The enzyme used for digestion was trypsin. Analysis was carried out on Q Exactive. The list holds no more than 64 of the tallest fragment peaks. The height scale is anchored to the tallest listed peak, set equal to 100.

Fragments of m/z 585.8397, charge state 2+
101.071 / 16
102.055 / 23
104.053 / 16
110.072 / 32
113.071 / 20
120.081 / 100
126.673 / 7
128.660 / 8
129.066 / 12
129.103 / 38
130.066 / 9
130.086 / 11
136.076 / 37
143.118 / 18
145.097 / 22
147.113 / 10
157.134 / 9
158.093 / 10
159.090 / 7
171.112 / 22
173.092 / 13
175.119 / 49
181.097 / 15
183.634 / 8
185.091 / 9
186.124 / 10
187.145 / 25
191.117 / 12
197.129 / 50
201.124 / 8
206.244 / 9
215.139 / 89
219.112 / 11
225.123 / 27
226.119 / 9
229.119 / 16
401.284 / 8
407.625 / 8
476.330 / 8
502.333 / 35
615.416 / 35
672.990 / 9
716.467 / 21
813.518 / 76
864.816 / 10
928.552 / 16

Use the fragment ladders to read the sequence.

Precursor m/z = 585.8397, charge = 2+, neutral mass = 1169.665 Da.

From the C-terminus, the y series, with water plus one proton (19.018) as its origin:
y1 175.119: +156.101 = R
y3 401.284: +226.165 = a gap consistent with L/I + L/I
y4 502.333: +101.049 = T
y5 615.416: +113.083 = L/I
y6 716.467: +101.051 = T
y7 813.518: +97.051 = P
y8 928.552: +115.034 = D
From: last y ion; to: whole peptide (MH+); difference: 242.12 = perhaps E + L/I, or K + N, or N + Q (order unknown)

The steps fix [gap 242.12]DPTLT[gap 226.165]R, where a mass stands for residues that they leave open. I and L are not distinguished.

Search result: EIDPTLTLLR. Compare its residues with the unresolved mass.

The gap of 242.12 is EI, calculated 242.127.
The gap of 226.165 is LL, calculated 226.168.
Whole peptide: calculated 1169.666 Da, measured 1169.665.

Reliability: 0.99
Annotation:
- y1, 175.12
- y3, 401.28
- y4, 502.33
- y5, 615.42
- y6, 716.47
- y7, 813.52
- y8, 928.55
- y1-NH3, 158.09
- b2-H2O, 225.12
- a1, 102.06
- a2, 215.14